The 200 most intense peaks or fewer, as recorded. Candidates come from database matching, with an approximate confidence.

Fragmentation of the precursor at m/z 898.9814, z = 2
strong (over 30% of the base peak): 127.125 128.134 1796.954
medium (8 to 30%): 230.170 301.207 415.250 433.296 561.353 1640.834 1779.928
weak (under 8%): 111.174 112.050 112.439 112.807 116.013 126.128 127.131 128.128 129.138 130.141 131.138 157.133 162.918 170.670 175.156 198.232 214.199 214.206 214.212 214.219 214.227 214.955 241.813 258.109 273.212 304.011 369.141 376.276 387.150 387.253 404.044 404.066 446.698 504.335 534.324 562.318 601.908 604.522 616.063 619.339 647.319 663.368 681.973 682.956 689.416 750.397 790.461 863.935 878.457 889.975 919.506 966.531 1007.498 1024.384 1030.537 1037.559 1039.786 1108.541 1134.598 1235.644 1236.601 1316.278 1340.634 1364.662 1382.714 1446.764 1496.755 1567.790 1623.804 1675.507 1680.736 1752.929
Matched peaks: 376.276 -> y1 | 433.296 -> y2 | 504.335 -> y3 | 561.353 -> y4 | 689.416 -> y5 | 790.461 -> y6 | 919.506 -> y7 | 1134.598 -> y9 | 1235.644 -> y10 | 1382.714 -> y11 | 1496.755 -> y12 | 301.207 -> b1 | 415.250 -> b2 | 562.318 -> b3 | 663.368 -> b4 | 750.397 -> b5 | 878.457 -> b6 | 1007.498 -> b7 | 1108.541 -> b8 | 1236.601 -> b9 | 1364.662 -> b11 | 1030.537 -> y8-NH3 | 273.212 -> a1 | 387.253 -> a2 | 534.324 -> a3 | 889.975 -> prec-H2O++ | 1796.954 -> prec | 230.170 -> cleaved tag | 126.128 -> reporter | 127.125 -> reporter | 127.131 -> reporter | 128.128 -> reporter | 128.134 -> reporter | 129.138 -> reporter | 130.141 -> reporter | 131.138 -> reporter
Candidates: {"(tmt)-ANFTSQETQGAGK(tmt)": "99%"}
Modified residues: a TMT 6/10/11-plex tag on the N-terminus and a TMT 6/10/11-plex tag on K13
Precursor mass error: +0.7 ppm
Intensity explained: 79%
Backbone bonds with an ion: 12 of 12
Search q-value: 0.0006
Measured neutral mass: 1795.948 Da
Order not shown by the fragments: none

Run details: This one is from Homo sapiens. The proteins underwent trypsin digestion. MS/MS acquired on Q Exactive HF-X. Processing: isotope clusters collapsed and converted to charge 1; other peaks left as measured.